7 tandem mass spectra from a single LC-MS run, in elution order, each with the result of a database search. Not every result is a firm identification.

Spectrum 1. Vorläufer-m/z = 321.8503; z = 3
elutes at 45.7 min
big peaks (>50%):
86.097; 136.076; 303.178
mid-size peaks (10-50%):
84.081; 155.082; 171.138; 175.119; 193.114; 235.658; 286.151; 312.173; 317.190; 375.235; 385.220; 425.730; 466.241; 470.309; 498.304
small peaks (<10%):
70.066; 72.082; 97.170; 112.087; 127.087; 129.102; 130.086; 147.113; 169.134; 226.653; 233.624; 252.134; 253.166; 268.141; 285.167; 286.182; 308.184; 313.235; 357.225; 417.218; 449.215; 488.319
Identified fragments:
- 175.12: y1
- 303.18: y2
- 466.24: y3
- 233.62: y3++
- 425.73: y6++
- 385.22: b3
- 193.11: b3++
- 498.30: b4
- 285.17: y2-H2O
- 286.15: y2-NH3
- 449.22: y3-NH3
- 417.22: y6-NH3++
- 253.17: b2-NH3
- 127.09: b2-NH3++
- 357.23: a3
- 470.31: a4
- 86.10: L/I immonium
- 112.09: R-NH3 immonium
- 136.08: Y immonium
Possible peptides:
1. IRDLYQR 0.99
Modifications: none
Monoisotopic mass: 962.5298 Da
Share of listed intensity explained: 72%
Precursor neutral mass: 962.529 Da
Order not shown by the fragments: R2-D3

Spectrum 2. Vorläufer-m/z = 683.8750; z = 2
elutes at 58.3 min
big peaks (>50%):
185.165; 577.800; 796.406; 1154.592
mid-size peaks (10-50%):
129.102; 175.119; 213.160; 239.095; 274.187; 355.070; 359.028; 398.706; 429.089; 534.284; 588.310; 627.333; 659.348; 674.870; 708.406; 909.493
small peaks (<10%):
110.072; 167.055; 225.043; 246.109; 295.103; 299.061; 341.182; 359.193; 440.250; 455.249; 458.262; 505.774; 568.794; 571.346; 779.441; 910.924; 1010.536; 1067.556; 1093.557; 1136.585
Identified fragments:
- 175.12: y1
- 274.19: y2
- 588.31: y5
- 659.35: y6
- 796.41: y7
- 398.71: y7++
- 909.49: y8
- 455.25: y8++
- 1010.54: y9
- 505.77: y9++
- 1067.56: y10
- 534.28: y10++
- 1154.59: y11
- 577.80: y11++
- 627.33: y12++
- 213.16: b2
- 458.26: b5
- 571.35: b6
- 708.41: b7
- 779.44: b8
- 1093.56: b11
- 1136.59: y11-H2O
- 568.79: y11-H2O++
- 440.25: b5-H2O
- 185.17: a2
- 674.87: precursor-H2O++
- 246.11: int. SGT
- 359.19: int. SGTL
- 110.07: H immonium
Possible peptides:
1. IVSGTLHAGQEVR 0.99
Modifications: none
Monoisotopic mass: 1365.7365 Da
Share of listed intensity explained: 80%
Precursor neutral mass: 1365.735 Da
Order not shown by the fragments: G9-E11

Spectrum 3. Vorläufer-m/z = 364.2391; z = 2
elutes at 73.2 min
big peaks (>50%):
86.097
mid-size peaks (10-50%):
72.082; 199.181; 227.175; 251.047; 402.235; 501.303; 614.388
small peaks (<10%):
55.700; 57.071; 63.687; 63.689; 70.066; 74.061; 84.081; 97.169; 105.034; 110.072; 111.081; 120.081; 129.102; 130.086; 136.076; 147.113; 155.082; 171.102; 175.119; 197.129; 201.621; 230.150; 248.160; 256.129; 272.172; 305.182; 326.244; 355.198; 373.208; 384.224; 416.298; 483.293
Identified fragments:
- 147.11: y1
- 248.16: y2
- 305.18: y3
- 402.24: y4
- 201.62: y4++
- 501.30: y5
- 614.39: y6
- 227.18: b2
- 326.24: b3
- 129.10: y1-H2O
- 130.09: y1-NH3
- 230.15: y2-H2O
- 384.22: y4-H2O
- 483.29: y5-H2O
- 199.18: a2
- 155.08: int. PG
- 197.13: int. VP
- 256.13: int. PGT
- 355.20: int. VPGT
- 70.07: P immonium
- 72.08: V immonium
- 74.06: T immonium
- 84.08: K-NH3 immonium
- 86.10: L/I immonium
Possible peptides:
1. LLVPGTK 0.99
Modifications: none
Monoisotopic mass: 726.4640 Da
Share of listed intensity explained: 87%
Precursor neutral mass: 726.464 Da
Order not shown by the fragments: none

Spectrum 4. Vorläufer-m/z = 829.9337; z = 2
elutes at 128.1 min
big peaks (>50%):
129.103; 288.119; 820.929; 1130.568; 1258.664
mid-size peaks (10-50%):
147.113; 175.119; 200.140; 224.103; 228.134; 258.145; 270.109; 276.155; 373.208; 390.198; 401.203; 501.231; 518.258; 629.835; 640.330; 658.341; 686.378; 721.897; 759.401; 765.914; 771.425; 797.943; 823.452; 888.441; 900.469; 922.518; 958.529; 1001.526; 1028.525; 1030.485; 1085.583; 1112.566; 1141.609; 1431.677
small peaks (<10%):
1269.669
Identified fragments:
- 147.11: y1
- 276.16: y2
- 390.20: y3
- 518.26: y4
- 759.40: y6
- 888.44: y7
- 1001.53: y8
- 1130.57: y9
- 1258.66: y10
- 629.84: y10++
- 686.38: y11++
- 721.90: y12++
- 288.12: b3
- 401.20: b4
- 658.34: b6
- 771.43: b7
- 900.47: b8
- 1028.53: b9
- 1141.61: b10
- 1269.67: b11
- 129.10: y1-H2O
- 258.15: y2-H2O
- 501.23: y4-NH3
- 1112.57: y9-H2O
- 270.11: b3-H2O
- 640.33: b6-H2O
- 373.21: a4
- 820.93: precursor-H2O++
Possible peptides:
1. ESAIKELEQLQNEK 0.99
Modifications: none
Monoisotopic mass: 1657.8523 Da
Share of listed intensity explained: 83%
Precursor neutral mass: 1657.853 Da
Order not shown by the fragments: E1-S2

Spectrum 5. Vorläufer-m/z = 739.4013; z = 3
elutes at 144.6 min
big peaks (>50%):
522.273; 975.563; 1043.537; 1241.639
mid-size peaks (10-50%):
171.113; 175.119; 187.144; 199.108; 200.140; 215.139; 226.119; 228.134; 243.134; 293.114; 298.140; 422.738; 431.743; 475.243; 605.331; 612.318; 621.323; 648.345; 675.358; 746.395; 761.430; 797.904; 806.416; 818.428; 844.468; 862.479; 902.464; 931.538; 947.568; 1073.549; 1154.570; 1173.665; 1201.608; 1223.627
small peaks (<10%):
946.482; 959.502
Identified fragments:
- 818.43: y7
- 946.48: y8
- 1043.54: y9
- 522.27: y9++
- 1241.64: y11
- 621.32: y11++
- 648.35: b5
- 761.43: b6
- 862.48: b7
- 431.74: b7++
- 975.56: b8
- 1173.67: b10
- 1223.63: y11-H2O
- 612.32: y11-H2O++
- 844.47: b7-H2O
- 422.74: b7-H2O++
- 947.57: a8
- 171.11: int. PT-CO
- 187.14: int. TI-CO
- 199.11: int. PT
- 200.14: int. QV-CO
- 215.14: int. TI
- 226.12: int. PQ
- 228.13: int. QV
Possible peptides:
1. YRQVTITIPTPQENTDIVK 0.90
Modifications: none
Monoisotopic mass: 2215.1848 Da
Share of listed intensity explained: 71%
Precursor neutral mass: 2215.182 Da
Order not shown by the fragments: Y1-T5, P9-T10, E13-K19

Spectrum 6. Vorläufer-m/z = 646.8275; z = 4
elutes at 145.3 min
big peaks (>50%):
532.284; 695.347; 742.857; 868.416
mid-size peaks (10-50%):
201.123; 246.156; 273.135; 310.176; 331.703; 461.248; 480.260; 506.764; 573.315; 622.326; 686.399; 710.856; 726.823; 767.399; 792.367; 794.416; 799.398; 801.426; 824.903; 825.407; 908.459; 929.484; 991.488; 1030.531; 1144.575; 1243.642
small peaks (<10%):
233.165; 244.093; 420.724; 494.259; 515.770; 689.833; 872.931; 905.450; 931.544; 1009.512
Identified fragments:
- 310.18: y2
- 742.86: y13++
- 799.40: y14++
- 872.93: y15++
- 420.72: b7++
- 494.26: b8++
- 710.86: y13-CH4SO++
- 767.40: y14-CH4SO++
Possible peptides:
1. KHTVLM(ox)NFLSGM(ox)LREEGGLEYK 0.60
2. something else 0.40
Precursor neutral mass: 2583.281 Da

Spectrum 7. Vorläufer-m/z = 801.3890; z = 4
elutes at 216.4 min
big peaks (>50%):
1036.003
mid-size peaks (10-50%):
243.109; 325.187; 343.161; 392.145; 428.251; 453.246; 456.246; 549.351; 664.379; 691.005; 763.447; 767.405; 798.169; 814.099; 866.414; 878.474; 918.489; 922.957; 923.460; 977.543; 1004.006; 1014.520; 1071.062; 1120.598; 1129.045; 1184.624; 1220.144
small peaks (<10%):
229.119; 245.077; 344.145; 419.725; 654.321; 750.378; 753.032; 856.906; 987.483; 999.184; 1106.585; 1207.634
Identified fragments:
- 866.41: y14++
- 922.96: y15++
- 987.48: y16++
- 1036.00: y17++
- 691.01: y17+++
- 1129.05: y18++
- 753.03: y18+++
- 229.12: b2
- 343.16: b3
- 456.25: b4
- 1004.01: y17-CH4SO++
- 428.25: a4
- 344.15: int. VDE
- 392.15: int. DEF
- 923.46: y15++ 13C
Possible peptides:
1. LDNIVDEFWPEISESIEKIEM(ox)LHEDR 0.90
Modifications: oxidation on M21
Monoisotopic mass: 3201.5176 Da
Share of listed intensity explained: 46%
Precursor neutral mass: 3201.527 Da
Order not shown by the fragments: L1-D2, V5-F8, S13-R26

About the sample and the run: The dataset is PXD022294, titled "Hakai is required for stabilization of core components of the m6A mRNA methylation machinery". The sample derives from Drosophila melanogaster. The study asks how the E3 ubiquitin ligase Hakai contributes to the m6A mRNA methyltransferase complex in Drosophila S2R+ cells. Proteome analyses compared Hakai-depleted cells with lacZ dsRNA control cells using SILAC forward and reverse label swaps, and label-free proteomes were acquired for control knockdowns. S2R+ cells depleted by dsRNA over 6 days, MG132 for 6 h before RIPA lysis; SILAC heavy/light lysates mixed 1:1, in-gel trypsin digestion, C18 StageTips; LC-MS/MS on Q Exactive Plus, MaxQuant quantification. Digested with trypsin. The instrument was Q Exactive Plus, and the fragmentation method was HCD.